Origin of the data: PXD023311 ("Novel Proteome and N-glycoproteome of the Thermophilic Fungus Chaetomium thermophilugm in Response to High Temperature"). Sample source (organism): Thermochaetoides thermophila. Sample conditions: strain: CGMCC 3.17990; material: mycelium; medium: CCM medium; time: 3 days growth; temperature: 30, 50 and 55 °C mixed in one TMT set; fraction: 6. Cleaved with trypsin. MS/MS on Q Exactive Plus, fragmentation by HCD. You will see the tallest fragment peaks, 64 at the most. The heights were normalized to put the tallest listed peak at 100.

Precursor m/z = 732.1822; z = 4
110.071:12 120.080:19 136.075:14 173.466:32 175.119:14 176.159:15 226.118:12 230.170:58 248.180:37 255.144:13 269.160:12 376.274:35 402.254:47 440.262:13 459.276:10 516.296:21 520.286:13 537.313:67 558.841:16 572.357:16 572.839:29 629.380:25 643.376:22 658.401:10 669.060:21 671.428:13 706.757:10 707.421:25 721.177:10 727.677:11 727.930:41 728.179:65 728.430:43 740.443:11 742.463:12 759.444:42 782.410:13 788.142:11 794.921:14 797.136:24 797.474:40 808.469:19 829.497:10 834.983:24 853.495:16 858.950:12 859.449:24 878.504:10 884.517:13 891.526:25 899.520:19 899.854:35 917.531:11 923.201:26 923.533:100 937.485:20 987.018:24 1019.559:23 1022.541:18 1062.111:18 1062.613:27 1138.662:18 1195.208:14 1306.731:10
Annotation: y1 +R 175.12, y4 +PAP 440.26, y5 +P 537.31, y5++ 269.16, y7 +GI 707.42, y8 +T 808.47, y13++ 834.98, y14++ +L 891.53, y17++ +NNL 1062.11, b3++ +[TMT6plex]-TK[TMT6plex]D 402.25, b4++ +N 459.28, b5++ +N 516.30, b6++ +L 572.84, b7++ +L 629.38, b11+++ 669.06, b12+++ +L 706.76, b13+++ +T 740.44, b14++ +G 1138.66, b14+++ 759.44, b15++ +I 1195.21, b15+++ 797.14, b16+++ +P 829.50, y2-NH3 255.14, y5-NH3 520.29, y12-H2O++ 797.47, p-H2O++++ 727.68, p-NH3++++ 727.93, Imm-F 120.08, tag ion 230.17, p-NH3++++ 13C 728.18, p-NH3++++ 13C2 728.43, y17++ 13C 1062.61
Assignment: [TMT6plex]-TK[TMT6plex]DNNLLGK[TMT6plex]FE[Carbamidomethyl]LTGIPPAPR 70% or anything else 30%
Precursor neutral mass: 2924.700 Da